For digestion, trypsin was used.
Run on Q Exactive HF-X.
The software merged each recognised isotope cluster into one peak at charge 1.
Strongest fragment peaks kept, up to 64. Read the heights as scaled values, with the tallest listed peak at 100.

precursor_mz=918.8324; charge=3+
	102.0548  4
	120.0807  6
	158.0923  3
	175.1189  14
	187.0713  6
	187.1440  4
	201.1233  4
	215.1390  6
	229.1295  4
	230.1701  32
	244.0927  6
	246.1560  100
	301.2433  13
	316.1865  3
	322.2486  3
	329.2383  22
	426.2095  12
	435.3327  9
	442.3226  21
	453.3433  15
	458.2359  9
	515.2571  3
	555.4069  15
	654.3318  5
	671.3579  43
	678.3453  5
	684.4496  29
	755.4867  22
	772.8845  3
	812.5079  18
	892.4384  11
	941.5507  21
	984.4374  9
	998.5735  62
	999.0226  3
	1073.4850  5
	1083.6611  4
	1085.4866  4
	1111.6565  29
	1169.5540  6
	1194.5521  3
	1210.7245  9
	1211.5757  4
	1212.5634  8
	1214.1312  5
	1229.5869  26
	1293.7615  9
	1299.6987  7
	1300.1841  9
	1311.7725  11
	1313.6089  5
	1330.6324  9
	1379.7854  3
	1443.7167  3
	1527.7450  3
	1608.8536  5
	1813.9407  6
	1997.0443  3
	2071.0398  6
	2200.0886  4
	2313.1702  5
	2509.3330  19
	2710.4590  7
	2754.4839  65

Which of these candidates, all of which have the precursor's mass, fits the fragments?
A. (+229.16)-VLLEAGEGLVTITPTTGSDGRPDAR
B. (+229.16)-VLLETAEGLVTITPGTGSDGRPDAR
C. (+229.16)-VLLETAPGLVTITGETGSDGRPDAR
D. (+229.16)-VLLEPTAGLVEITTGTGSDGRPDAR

Selected: A, (+229.16)-VLLEAGEGLVTITPTTGSDGRPDAR. Per candidate, the matched b and y ions number 24 for A, 12 for B, 12 for C and 12 for D.

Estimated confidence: very strong, 99%
Matched peaks:
102.0548	imm E
158.0923	y(1)-NH3
175.1189	y(1)
187.0713	int GE
187.1440	int TI-CO
201.1233	int VT
215.1390	int TI
229.1295	y(2)-NH3
230.1701	intact tag
244.0927	int GEG
246.1560	y(2)
301.2433	a(1)
316.1865	int TIT
329.2383	b(1)
426.2095	int DGRP
442.3226	b(2)
458.2359	y(4)
555.4069	b(3)
654.3318	y(6)-NH3
671.3579	y(6)
684.4496	b(4)
755.4867	b(5)
772.8845	y(15)^2
812.5079	b(6)
941.5507	b(7)
998.5735	b(8)
1083.6611	a(9)
1111.6565	b(9)
1210.7245	b(10)
1211.5757	y(12)-H2O
1212.5634	y(12)-NH3
1229.5869	y(12)
1293.7615	b(11)-H2O
1311.7725	b(11)
1313.6089	y(13)-NH3
1330.6324	y(13)
1443.7167	y(14)
1527.7450	y(15)-NH3
1813.9407	y(18)
2071.0398	y(21)
2200.0886	y(22)
2313.1702	y(23)
2509.3330	b(23)
2754.4839	prec